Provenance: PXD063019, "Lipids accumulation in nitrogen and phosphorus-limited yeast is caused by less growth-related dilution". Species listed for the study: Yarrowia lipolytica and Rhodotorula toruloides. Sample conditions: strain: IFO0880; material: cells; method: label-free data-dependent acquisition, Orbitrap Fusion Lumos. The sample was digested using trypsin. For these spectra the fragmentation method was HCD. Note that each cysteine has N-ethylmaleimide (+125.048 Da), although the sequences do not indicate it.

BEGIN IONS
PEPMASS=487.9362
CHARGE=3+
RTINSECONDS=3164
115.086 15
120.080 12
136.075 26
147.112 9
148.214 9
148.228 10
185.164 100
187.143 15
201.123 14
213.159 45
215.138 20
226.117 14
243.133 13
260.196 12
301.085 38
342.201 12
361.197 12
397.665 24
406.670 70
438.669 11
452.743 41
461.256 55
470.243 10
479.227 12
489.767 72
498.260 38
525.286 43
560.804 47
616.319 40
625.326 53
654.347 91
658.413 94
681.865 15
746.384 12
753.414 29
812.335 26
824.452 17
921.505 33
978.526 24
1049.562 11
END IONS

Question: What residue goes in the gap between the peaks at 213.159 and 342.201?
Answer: The match is glutamate (E): gap 129.042, residue mass 129.043.

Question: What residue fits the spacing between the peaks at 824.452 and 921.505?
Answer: The distance between the peaks is 97.053, which fits the residue mass of proline (P), 97.053.

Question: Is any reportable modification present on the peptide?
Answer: No, there is none to report.

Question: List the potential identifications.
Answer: VLEAAGPAVGVHWR (confidence 0.99)

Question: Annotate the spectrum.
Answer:
m/z 185.164: a2
m/z 654.347: y5
m/z 489.767: y9++
m/z 461.256: y8++
m/z 625.326: y12++
m/z 560.804: y11++
m/z 213.159: b2
m/z 525.286: y10++
m/z 452.743: y8-NH3++
m/z 616.319: y12-H2O++
m/z 498.260: y3
m/z 921.505: y8
m/z 753.414: y6
m/z 978.526: y9
m/z 215.138: internal-LE-CO
m/z 824.452: y7
m/z 681.865: y13++
m/z 226.117: internal-AGP
m/z 243.133: internal-LE
m/z 361.197: y2
m/z 342.201: b3
m/z 1049.562: y10

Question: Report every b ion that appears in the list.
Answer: b2 and b3.